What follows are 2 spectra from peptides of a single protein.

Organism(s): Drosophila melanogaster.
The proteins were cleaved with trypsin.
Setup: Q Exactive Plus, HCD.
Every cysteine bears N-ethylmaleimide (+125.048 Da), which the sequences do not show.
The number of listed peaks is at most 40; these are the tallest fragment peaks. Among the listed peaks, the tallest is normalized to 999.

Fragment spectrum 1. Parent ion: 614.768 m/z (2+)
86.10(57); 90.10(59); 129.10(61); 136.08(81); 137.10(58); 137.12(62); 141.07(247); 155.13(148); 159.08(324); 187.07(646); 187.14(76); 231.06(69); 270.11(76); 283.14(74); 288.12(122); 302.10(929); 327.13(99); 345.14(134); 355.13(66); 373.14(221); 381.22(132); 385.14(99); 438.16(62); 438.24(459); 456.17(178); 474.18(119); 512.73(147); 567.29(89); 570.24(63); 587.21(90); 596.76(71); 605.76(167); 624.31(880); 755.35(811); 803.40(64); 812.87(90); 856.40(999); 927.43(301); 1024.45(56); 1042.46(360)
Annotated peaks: y1-H2O = 137.12; y1 = 155.13; a2 = 159.08; b2 = 187.07; DD internal = 231.06; DAT-H2O internal = 270.11; DAT internal = 288.12; b3 = 302.10; a4 = 345.14; b4-H2O = 355.13; b4 = 373.14; y3 = 381.22; y4 = 438.24; b5-H2O = 456.17; b5 = 474.18; y10-H2O++ = 512.73; y5 = 567.29; y11-H2O++ = 570.24; b6-H2O = 587.21; precursor-H2O++ = 605.76; y6 = 624.31; y7 = 755.35; y8 = 856.40; y9 = 927.43; y10-H2O = 1024.45; y10 = 1042.46
Best hit: ADDATMGEGPEK[Label:13C(6)15N(2)]
Confidence in the match: 0.99

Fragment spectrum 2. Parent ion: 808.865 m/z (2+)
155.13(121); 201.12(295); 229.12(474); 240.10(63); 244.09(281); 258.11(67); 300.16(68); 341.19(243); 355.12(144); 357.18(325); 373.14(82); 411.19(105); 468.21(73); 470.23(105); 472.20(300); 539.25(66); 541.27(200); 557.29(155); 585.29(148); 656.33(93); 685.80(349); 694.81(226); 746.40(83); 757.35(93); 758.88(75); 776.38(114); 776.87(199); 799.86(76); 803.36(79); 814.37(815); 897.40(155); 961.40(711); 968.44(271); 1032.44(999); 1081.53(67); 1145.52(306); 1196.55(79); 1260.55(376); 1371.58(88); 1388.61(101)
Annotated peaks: y1 = 155.13; a2 = 201.12; b2 = 229.12; EQ-H2O internal = 240.10; QD internal = 244.09; EQ internal = 258.11; DLA internal = 300.16; y3 = 341.19; EQD-H2O internal = 355.12; b3 = 357.18; EQD internal = 373.14; y4 = 470.23; b4 = 472.20; y5 = 541.27; a5 = 557.29; b5 = 585.29; b6 = 656.33; y13-H2O++ = 685.80; y13++ = 694.81; y7 = 757.35; precursor-CH4SO++ = 776.87; precursor-H2O++ = 799.86; b7 = 803.36; y8 = 814.37; y9-CH4SO = 897.40; y9 = 961.40; y10-CH4SO = 968.44; y10 = 1032.44; y11-CH4SO = 1081.53; y11 = 1145.52; y12-CH4SO = 1196.55; y12 = 1260.55; y13-NH3 = 1371.58; y13 = 1388.61
Best hit: VEQDLAM[Oxidation]GTDAEGEK[Label:13C(6)15N(2)]
Confidence in the match: 0.99

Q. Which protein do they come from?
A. Protein ROP (Rop, Q07327).

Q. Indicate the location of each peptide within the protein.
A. ADDATMGEGPEK (225-236), VEQDLAMGTDAEGEK (377-391).

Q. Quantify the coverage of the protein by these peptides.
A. They cover 5% of the protein, 27 of its 597 residues.